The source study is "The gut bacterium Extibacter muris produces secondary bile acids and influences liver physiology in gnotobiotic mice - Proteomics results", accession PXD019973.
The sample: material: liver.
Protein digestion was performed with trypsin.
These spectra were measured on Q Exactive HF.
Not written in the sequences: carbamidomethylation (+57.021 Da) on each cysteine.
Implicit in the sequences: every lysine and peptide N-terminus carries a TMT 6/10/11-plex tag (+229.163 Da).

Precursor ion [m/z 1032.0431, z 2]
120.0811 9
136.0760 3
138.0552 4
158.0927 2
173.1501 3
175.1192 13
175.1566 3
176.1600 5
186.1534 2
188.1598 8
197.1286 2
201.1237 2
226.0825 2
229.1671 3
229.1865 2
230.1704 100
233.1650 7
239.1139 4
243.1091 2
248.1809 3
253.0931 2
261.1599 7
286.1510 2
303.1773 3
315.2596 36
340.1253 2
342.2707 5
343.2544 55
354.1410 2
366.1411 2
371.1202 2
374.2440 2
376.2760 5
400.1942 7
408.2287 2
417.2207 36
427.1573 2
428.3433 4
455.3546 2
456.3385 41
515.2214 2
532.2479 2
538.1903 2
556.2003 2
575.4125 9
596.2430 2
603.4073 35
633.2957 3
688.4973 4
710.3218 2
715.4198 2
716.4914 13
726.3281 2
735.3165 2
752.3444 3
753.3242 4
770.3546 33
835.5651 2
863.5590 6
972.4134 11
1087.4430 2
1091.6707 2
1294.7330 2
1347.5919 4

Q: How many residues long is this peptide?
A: 15 residues long.

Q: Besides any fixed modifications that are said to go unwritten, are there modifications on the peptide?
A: No, there is none to report.

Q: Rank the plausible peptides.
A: ILFIFIDSDHTDNQR
Assignment confidence: very high, 99%

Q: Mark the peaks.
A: 175.1192 y1+; 303.1773 y2+; 417.2207 y3+; 532.2479 y4+; 633.2957 y5+; 770.3546 y6+; 972.4134 y8+; 1087.4430 y9+; 1347.5919 y11+; 343.2544 b1+; 456.3385 b2+; 603.4073 b3+; 716.4914 b4+; 863.5590 b5+; 1091.6707 b7+; 158.0927 y1-NH3+; 286.1510 y2-NH3+; 400.1942 y3-NH3+; 515.2214 y4-NH3+; 752.3444 y6-H2O+; 753.3242 y6-NH3+; 315.2596 a1+; 428.3433 a2+; 575.4125 a3+; 688.4973 a4+; 835.5651 a5+; 233.1650 int. LF-CO; 239.1139 int. HT; 243.1091 int. NQ; 253.0931 int. DH; 261.1599 int. LF; 340.1253 int. SDH; 354.1410 int. DHT; 374.2440 int. LFI; 408.2287 int. FIF; 120.0811 Imm-F; 230.1704 cleaved tag

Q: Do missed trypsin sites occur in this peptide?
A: The peptide contains none.

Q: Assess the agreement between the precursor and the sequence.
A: We calculate m/z 1032.0416, so the error is +1.5 ppm.